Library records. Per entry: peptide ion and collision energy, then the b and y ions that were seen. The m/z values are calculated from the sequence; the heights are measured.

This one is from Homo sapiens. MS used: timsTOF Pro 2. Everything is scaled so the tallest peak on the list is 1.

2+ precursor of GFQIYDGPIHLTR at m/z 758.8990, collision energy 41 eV
333.16,1.00 [b3]
389.25,0.70 [y3]
526.31,0.47 [y4]
736.45,0.42 [y6]
793.47,0.31 [y7]
908.49,0.50 [y8]
1071.56,0.28 [y9]
1184.64,0.39 [y10]

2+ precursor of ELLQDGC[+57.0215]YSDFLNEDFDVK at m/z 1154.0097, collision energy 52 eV
356.22,0.88 [b3]
361.21,0.59 [y3]
484.28,1.00 [b4]
508.28,0.54 [y4]
599.30,0.55 [b5]
623.30,0.60 [y5]
656.33,0.98 [b6]
752.35,0.81 [y6]
816.36,0.95 [b7]
866.39,0.76 [y7]
979.42,0.44 [b8]
979.47,0.69 [y8]
1066.45,0.93 [b9]
1126.54,0.74 [y9]
1241.57,0.38 [y10]
1328.60,0.50 [y11]

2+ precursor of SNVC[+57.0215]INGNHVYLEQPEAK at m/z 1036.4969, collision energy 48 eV
444.25,0.72 [y4]
701.35,0.67 [y6]
814.43,0.75 [y7]
1076.56,0.09 [y9]
1095.50,1.00 [b10]
1258.56,0.39 [b11]

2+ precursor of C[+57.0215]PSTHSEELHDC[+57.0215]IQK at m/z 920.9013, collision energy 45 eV
275.17,0.67 [y2]
345.12,0.68 [b3]
446.17,0.49 [b4]
548.29,0.67 [y4]
583.23,0.37 [b5]
663.31,0.21 [y5]
670.26,0.71 [b6]
799.30,0.73 [b7]
800.37,0.49 [y6]
913.46,0.55 [y7]
928.35,0.38 [b8]
1171.54,0.07 [y9]
1178.49,0.84 [b10]
1258.57,1.00 [y10]
1293.52,0.58 [b11]
1395.63,0.32 [y11]

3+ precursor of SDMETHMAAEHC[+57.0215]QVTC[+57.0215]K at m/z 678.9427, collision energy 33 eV
203.07,0.59 [b2]
307.14,0.78 [y2]
334.11,0.71 [b3]
408.19,0.29 [y3]
463.15,0.41 [b4]
466.71,0.46 [y7++]
507.26,0.88 [y4]
566.75,0.80 [y9++]
602.27,0.59 [y10++]
620.74,0.40 [b11++]
635.32,0.42 [y5]
667.79,0.58 [y11++]
701.26,0.38 [b6]
736.32,1.00 [y12++]
786.84,0.50 [y13++]
795.35,0.73 [y6]
814.32,0.19 [b14++]
832.30,0.30 [b7]
851.36,0.92 [y14++]
903.33,0.43 [b8]
916.88,0.21 [y15++]
932.41,0.61 [y7]
974.37,0.54 [b9]
974.39,0.31 [y16++]
1061.45,0.21 [y8]
1103.41,0.68 [b10]
1132.49,0.36 [y9]
1203.52,0.50 [y10]

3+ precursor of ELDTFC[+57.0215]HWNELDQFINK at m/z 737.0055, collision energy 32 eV
666.77,0.49 [b10++]
722.35,0.60 [y11++]
764.39,0.39 [y6]
802.37,0.60 [y12++]
875.90,1.00 [y13++]
877.48,0.25 [y7]
926.43,0.40 [y14++]
974.93,0.50 [b15++]
983.94,0.41 [y15++]
1006.52,0.23 [y8]
1120.56,0.46 [y9]

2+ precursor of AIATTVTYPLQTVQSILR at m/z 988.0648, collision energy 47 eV
488.32,0.26 [y4]
557.33,0.37 [b6]
616.38,0.57 [y5]
658.38,0.29 [b7]
715.45,0.35 [y6]
918.49,0.19 [b9]
944.55,0.27 [y8]
1057.64,0.57 [y9]
1154.69,1.00 [y10]
1317.75,0.16 [y11]
1418.80,0.23 [y12]

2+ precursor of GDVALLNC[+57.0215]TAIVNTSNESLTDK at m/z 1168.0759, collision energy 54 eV
262.14,0.58 [y2]
343.16,0.66 [b4]
363.19,1.00 [y3]
456.25,0.87 [b5]
563.30,0.22 [y5]
569.33,0.82 [b6]
843.40,0.11 [b8]
994.47,0.28 [y9]
1015.49,0.34 [b10]
1108.51,0.49 [y10]
1128.57,0.15 [b11]
1207.58,0.39 [y11]
1227.64,0.65 [b12]
1320.66,0.28 [y12]
1391.70,0.41 [y13]